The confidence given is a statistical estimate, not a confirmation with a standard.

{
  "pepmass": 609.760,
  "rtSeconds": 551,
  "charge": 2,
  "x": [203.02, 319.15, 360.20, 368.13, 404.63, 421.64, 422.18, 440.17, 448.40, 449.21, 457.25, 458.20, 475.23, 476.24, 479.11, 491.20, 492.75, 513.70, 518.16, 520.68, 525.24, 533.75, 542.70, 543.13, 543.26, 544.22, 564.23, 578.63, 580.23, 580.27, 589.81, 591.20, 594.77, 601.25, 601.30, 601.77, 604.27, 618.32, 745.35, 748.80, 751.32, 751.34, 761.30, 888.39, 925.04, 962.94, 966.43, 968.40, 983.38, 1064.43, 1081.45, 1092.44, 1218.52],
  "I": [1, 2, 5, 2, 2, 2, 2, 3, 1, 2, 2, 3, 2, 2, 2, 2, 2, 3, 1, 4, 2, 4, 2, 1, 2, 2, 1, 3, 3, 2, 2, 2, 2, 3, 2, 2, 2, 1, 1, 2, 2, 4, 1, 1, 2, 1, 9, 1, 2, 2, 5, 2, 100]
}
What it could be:
1. HDSQFEDQGR (confidence 99%)
Formula: C49H71N17O20
Matched intensity: 62%
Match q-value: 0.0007
Protein's organism: Brucella abortus
Order not fixed by the main ion series: S3-Q4, Q8-R10
Peak identities: p (1218.52), y8 (966.43), y9 (1081.45), y3 (360.20), y6 (751.34), b9-H2O^2+ (513.70), p-NH3^2+ (601.25), y4-NH3 (458.20), y9-NH3 (1064.43), y5 (604.27), y4 (475.23)

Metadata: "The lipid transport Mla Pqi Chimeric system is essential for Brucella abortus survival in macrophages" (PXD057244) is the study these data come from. The sample under study is from Brucella abortus. Sample details: material: cell lysate; extract: Strep-tag affinity pull-down of MpcA (MagStrep XT beads). Protein digestion was performed with trypsin. For these measurements the instrument was timsTOF Pro.